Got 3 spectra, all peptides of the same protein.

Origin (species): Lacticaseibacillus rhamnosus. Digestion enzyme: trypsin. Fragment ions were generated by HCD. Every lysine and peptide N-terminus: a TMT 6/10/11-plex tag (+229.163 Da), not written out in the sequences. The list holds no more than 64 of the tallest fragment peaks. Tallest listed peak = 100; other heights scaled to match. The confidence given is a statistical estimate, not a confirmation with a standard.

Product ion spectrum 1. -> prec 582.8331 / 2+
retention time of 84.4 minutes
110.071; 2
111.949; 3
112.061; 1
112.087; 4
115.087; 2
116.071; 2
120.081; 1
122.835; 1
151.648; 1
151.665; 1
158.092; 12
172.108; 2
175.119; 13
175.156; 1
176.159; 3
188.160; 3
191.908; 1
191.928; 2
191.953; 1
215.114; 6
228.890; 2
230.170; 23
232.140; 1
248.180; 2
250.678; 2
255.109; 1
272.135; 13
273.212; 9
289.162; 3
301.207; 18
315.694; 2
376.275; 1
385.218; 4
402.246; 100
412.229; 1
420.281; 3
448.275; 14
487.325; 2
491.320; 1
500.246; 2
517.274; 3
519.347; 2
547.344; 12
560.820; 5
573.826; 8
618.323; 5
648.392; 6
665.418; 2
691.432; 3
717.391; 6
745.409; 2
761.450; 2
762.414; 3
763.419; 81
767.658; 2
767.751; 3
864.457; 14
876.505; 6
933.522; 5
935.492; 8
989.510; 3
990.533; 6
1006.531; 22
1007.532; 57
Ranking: {"AFVTDIGGR": 0.99}
Marked peaks:
immonium R-NH3: 112.087
immonium F: 120.081
y1-NH3: 158.092
y1: 175.119
y2-NH3: 215.114
cleaved tag: 230.170
y2: 232.140
y3-NH3: 272.135
a1: 273.212
y3: 289.162
b1: 301.207
y4-NH3: 385.218
y4: 402.246
a2: 420.281
b2: 448.275
y5-NH3: 500.246
y5: 517.274
a3: 519.347
b3: 547.344
p-H2O(2+): 573.826
y6: 618.323
b4: 648.392
y7: 717.391
b5-H2O: 745.409
b5: 763.419
y8: 864.457
b6: 876.505
b7: 933.522

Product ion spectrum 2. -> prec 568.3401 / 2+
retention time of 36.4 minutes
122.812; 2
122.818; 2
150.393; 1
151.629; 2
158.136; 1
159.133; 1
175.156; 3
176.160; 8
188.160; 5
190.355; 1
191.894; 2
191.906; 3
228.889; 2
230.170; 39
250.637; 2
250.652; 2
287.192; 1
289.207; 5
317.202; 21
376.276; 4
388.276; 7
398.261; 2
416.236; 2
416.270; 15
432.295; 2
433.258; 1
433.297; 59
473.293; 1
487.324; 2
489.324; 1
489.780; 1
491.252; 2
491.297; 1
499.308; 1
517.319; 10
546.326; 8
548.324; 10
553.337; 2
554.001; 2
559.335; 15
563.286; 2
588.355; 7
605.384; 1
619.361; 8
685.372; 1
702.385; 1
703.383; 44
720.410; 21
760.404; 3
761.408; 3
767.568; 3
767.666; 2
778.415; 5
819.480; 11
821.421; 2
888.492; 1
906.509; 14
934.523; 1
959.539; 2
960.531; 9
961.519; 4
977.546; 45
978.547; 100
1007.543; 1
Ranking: {"SVTADGK": 0.99}
Marked peaks:
cleaved tag: 230.170
a1: 289.207
b1: 317.202
y1: 376.276
a2: 388.276
b2-H2O: 398.261
b2: 416.270
y2: 433.297
a3: 489.324
b3-H2O: 499.308
b3: 517.319
y3: 548.324
p-H2O(2+): 559.335
b4: 588.355
y4: 619.361
b5-H2O: 685.372
b5: 703.383
y5: 720.410
b6: 760.404
y6: 819.480

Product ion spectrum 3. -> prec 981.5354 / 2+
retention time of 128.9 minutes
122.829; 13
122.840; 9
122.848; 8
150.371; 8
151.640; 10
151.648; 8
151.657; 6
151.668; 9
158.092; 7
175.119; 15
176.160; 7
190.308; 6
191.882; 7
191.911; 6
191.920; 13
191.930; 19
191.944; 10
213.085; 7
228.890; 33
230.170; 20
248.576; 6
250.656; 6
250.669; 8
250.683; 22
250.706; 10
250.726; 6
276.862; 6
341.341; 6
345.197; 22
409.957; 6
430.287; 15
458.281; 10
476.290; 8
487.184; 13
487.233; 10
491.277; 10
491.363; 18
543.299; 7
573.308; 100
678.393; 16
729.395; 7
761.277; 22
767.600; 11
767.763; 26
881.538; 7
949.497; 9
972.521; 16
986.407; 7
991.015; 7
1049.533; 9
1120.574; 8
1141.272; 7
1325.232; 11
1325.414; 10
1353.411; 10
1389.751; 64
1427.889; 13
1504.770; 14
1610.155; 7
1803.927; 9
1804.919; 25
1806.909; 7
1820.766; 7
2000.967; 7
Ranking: {"DLDGVLANGAEGIGLYR": 0.99}
Marked peaks:
y1-NH3: 158.092
y1: 175.119
cleaved tag: 230.170
b1: 345.197
a2: 430.287
b2: 458.281
b3: 573.308
y6: 678.393
b5: 729.395
p-H2O(2+): 972.521
y10: 1049.533
y11: 1120.574
y14: 1389.751
y15: 1504.770

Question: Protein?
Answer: Phosphoenolpyruvate-protein phosphotransferase (ptsP, A0AAP8LWJ1).

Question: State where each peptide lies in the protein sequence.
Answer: AFVTDIGGR (180-188), SVTADGK (263-269), DLDGVLANGAEGIGLYR (282-298).

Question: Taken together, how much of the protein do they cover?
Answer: A total of 33 of 574 residues (6%).